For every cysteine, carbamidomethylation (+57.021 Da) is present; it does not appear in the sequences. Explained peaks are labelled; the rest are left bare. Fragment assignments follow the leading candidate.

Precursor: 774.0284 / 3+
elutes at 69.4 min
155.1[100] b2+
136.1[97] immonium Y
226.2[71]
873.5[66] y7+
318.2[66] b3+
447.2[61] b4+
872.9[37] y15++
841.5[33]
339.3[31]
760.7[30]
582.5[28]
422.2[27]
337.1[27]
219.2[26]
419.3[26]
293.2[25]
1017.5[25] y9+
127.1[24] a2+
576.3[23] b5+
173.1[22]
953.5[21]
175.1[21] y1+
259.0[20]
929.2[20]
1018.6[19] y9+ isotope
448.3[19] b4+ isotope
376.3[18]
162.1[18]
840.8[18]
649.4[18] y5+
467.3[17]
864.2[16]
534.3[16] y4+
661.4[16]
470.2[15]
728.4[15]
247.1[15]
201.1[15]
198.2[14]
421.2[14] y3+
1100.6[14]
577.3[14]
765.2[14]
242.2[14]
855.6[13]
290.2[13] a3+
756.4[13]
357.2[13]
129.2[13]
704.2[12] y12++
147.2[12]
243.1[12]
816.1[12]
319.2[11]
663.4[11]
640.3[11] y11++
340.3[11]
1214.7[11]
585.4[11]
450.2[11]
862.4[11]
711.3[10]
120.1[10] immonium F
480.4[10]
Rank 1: [Delta:H(2)C(2)]-AGYEEPQLQNFGSSHDIM[Oxidation]VR
Match confidence: very likely, 90%
Mods: an acetaldehyde adduct on the N-terminus and oxidation on M18
Calculated monoisotopic mass: 2319.0590 Da
Mass error: +1.9 ppm
Share of listed intensity explained: 44%
Backbone bonds with an ion: 12 of 19
Precursor neutral mass: 2319.063 Da
Order taken from the database: A1-G2, P6-L8, N10-F11, G12-S13, S14-H15, M18-V19

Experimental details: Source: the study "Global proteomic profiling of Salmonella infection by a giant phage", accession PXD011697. The sample analysed here came from Salmonella phage SPN3US. Experimental condition: material: cells; medium: M9CA medium with glucose. Protease for the digest: trypsin. Acquired on Orbitrap Fusion Lumos. Expect fragment mass errors of up to 0.5 m/z.